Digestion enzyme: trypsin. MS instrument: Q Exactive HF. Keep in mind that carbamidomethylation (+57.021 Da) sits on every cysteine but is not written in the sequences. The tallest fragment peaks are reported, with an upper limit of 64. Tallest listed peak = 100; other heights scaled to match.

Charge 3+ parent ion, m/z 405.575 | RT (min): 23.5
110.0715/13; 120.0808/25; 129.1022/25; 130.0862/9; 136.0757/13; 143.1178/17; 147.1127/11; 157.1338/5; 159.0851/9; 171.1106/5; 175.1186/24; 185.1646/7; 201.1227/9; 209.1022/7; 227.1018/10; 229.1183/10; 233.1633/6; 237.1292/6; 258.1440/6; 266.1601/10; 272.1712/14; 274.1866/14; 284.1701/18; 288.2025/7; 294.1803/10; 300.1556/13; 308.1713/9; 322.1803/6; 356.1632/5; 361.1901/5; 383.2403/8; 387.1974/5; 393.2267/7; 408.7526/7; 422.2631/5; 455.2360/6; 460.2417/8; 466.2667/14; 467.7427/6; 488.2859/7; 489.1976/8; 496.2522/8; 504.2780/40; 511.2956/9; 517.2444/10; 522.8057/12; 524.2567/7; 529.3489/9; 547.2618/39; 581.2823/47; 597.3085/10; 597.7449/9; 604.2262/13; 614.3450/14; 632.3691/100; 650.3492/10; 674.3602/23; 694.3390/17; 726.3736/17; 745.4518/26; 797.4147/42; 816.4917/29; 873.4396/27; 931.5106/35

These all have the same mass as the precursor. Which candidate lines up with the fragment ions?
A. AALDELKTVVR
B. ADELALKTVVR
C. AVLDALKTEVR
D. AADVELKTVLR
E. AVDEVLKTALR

C; AVLDALKTEVR.

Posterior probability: 0.99
Annotation: 143.1178: a2, 171.1106: b2, 175.1186: y1, 274.1866: y2, 300.1556: int(LDA), 308.1713: y5-NH3^2, 408.7526: y7^2, 466.2667: y8^2, 504.2780: y4, 522.8057: y9^2, 632.3691: y5, 745.4518: y6, 816.4917: y7, 931.5106: y8